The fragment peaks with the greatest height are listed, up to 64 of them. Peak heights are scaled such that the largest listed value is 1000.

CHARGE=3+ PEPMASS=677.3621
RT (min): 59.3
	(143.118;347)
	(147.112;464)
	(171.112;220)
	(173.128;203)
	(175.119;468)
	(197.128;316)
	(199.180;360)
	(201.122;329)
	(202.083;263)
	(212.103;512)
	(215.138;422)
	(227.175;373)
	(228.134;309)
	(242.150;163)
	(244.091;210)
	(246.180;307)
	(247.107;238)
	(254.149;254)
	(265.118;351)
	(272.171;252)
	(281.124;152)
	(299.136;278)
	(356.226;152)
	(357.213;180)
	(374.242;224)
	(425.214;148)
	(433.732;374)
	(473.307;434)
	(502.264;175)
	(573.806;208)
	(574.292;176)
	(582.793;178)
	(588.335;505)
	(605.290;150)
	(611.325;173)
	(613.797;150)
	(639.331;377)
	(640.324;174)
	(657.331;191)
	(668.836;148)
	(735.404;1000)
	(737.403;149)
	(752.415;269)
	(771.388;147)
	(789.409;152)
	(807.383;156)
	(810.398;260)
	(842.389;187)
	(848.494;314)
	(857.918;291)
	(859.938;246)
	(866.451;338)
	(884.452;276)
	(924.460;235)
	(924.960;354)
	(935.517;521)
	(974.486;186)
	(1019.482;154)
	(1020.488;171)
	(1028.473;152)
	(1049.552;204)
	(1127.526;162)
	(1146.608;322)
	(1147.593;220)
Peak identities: y1 = 147.112 | internal SL-28 = 173.128 | internal SL = 201.122 | internal NS = 202.083 | internal NP = 212.103 | internal IN = 228.134 | y2 = 246.180 | a2 = 265.118 | internal PNS-18 = 281.124 | internal PNS = 299.136 | y3-18 = 356.226 | y3-17 = 357.213 | y3 = 374.242 | b7-18^2 = 433.732 | y4 = 473.307 | b4-18 = 502.264 | y10^2 = 573.806 | b10-18^2 = 582.793 | y5 = 588.335 | b5-18 = 639.331 | b5 = 657.331 | y6 = 735.404 | b6-18 = 752.415 | y7 = 848.494 | b7-18 = 866.451 | b7 = 884.452 | y8 = 935.517 | y9 = 1049.552 | y10 = 1146.608
Suggested sequence: EYKVHINPNSLFDVQVK 99%
PTMs: none
Precursor error: +0.6 ppm
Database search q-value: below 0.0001
Observed mass: 2029.064 Da
Residues whose order the peaks leave open: E1-H5, I6-N7

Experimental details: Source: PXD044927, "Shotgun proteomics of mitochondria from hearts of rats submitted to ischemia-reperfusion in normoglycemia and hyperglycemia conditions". Sampled organism(s): Rattus norvegicus. Enzyme used for proteolysis: trypsin. Analysis was carried out on Q Exactive HF.